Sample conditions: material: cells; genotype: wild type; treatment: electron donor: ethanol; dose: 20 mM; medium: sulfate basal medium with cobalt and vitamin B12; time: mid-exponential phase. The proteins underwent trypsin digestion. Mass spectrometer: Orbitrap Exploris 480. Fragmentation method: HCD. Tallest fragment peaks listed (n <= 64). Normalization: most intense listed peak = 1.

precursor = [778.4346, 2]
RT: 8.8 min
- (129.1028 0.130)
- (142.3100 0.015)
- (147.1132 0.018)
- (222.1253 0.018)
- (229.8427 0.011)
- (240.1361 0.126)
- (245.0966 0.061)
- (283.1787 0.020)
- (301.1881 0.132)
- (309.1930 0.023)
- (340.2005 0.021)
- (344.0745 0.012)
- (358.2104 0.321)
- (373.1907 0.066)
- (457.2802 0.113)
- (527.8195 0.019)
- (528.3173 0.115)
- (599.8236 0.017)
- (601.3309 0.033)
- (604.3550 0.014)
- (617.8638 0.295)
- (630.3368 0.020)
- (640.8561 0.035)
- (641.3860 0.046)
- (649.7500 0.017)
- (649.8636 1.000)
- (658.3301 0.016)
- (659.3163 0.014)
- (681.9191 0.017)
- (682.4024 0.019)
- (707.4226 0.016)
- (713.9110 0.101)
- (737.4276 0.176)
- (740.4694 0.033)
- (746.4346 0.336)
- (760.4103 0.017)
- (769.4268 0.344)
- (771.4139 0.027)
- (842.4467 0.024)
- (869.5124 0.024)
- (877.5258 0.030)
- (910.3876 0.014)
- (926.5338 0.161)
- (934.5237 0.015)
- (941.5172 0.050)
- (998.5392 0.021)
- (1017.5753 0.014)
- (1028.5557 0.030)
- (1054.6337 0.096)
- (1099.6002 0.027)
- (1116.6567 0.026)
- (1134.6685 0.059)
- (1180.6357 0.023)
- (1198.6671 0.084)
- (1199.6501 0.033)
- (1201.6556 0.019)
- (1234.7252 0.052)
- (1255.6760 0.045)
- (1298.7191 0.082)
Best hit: EKPM[Oxidation]KGEVIAVGPGK
Confidence in the match: 99%
Other candidates: n/a
Matched intensity: 84%; Cleavages seen: 12 of 14; From protein: Co-chaperonin GroES (groES, A0A4P6HPJ2); Observed mass: 1554.855 Da; Order taken from the database: V8-I9, P13-G14
Peak annotations: 147.11 is y1 | 301.19 is y3 | 358.21 is y4 | 457.28 is y5 | 528.32 is y6 | 740.47 is y8 | 869.51 is y9 | 926.53 is y10 | 1054.63 is y11 | 527.82 is y11++ | 1201.66 is y12 | 601.33 is y12++ | 1298.72 is y13 | 649.86 is y13++ | 713.91 is y14++ | 630.34 is b5 | 1028.56 is b9 | 1198.67 is b11 | 599.82 is b11++ | 1255.68 is b12 | 129.10 is y1-H2O | 283.18 is y3-H2O | 340.20 is y4-H2O | 1234.73 is y13-CH4SO | 617.86 is y13-CH4SO++ | 640.86 is y13-H2O++ | 240.14 is b2-H2O | 1180.64 is b11-H2O | 746.43 is prec-CH4SO++ | 769.43 is prec-H2O++ | 245.10 is internal PM[Oxidation] | 373.19 is internal KPM[Oxidation] | 658.33 is internal PM[Oxidation]KGEV